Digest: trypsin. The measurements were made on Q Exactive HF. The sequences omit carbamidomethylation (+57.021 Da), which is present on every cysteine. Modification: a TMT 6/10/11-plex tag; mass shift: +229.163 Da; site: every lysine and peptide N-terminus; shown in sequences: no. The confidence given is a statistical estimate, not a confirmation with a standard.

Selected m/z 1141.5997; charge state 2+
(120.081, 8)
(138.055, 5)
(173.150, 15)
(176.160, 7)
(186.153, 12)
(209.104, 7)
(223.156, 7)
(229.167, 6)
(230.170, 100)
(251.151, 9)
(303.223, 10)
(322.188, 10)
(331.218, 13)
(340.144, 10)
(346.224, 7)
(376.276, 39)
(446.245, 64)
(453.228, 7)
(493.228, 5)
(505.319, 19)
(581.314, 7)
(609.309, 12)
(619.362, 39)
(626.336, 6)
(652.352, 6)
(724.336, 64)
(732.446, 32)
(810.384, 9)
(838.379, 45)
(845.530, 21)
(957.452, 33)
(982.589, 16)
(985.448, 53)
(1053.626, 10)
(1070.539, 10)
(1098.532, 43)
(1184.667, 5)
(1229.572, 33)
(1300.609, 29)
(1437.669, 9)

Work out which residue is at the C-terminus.
Lysine (K)

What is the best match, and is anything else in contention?
TDYDNFLMAHLINEK [0.99]

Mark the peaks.
376.276 is y1, 505.319 is y2, 619.362 is y3, 732.446 is y4, 845.530 is y5, 982.589 is y6, 1053.626 is y7, 1184.667 is y8, 331.218 is b1, 446.245 is b2, 609.309 is b3, 724.336 is b4, 838.379 is b5, 985.448 is b6, 1098.532 is b7, 1229.572 is b8, 1300.609 is b9, 1437.669 is b10, 303.223 is a1, 581.314 is a3, 810.384 is a5, 957.452 is a6, 1070.539 is a7, 209.104 is internal AH, 223.156 is internal HL-28, 251.151 is internal HL, 322.188 is internal AHL, 340.144 is internal MAH, 453.228 is internal LMAH, 120.081 is imm(F), 230.170 is intact tag

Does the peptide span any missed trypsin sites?
It has none.

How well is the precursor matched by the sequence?
Error in ppm: +1.3 (calculated m/z 1141.5982).